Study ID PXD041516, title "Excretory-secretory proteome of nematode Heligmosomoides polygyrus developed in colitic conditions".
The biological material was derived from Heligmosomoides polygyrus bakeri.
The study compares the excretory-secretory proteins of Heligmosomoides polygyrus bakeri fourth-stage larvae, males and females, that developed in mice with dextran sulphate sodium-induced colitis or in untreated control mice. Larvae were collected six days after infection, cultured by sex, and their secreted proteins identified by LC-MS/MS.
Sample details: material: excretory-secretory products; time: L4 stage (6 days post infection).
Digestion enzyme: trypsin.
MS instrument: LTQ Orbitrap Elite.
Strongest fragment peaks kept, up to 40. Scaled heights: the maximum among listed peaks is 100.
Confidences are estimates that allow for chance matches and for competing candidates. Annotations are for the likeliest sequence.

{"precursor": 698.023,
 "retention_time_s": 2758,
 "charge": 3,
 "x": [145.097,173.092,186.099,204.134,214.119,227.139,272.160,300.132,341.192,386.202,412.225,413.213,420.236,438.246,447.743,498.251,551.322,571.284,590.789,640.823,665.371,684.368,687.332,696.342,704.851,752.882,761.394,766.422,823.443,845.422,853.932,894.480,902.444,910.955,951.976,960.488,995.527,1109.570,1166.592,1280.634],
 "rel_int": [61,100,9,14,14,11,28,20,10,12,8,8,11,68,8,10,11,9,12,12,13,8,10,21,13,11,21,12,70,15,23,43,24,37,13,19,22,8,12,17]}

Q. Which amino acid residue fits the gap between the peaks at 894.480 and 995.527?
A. The distance between the peaks is 101.047, which fits the residue mass of threonine (T), 101.048.

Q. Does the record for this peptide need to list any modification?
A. Modifications to report: none.

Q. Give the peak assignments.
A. 204.134 y_2, 341.192 y_3, 438.246 y_4, 665.371 y_6, 766.422 y_7, 823.443 y_8, 412.225 y_8(2+), 894.480 y_9, 447.743 y_9(2+), 995.527 y_10, 1109.570 y_11, 1166.592 y_12, 1280.634 y_13, 640.823 y_13(2+), 704.851 y_14(2+), 761.394 y_15(2+), 853.932 y_17(2+), 910.955 y_18(2+), 960.488 y_19(2+), 173.092 b_2, 272.160 b_3, 386.202 b_4, 571.284 b_6, 684.368 b_7, 420.236 y_4-H2O, 696.342 y_14-NH3(2+), 752.882 y_15-NH3(2+), 845.422 y_17-NH3(2+), 902.444 y_18-NH3(2+), 951.976 y_19-NH3(2+), 145.097 a_2, 214.119 int(VN), 300.132 int(NGQ), 413.213 int(NGQL)

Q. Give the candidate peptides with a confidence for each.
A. {"TAVNGQLQNGNTAGTNLPHGK": "near certain, 99%"}

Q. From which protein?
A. SCP domain-containing protein (A0A8L8JQ17), residues 45 to 65 (shared; other genes: 1).

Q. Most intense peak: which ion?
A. The peak at m/z 173.092 belongs to b_2, i.e. the first 2 residues (TA), charge 1+.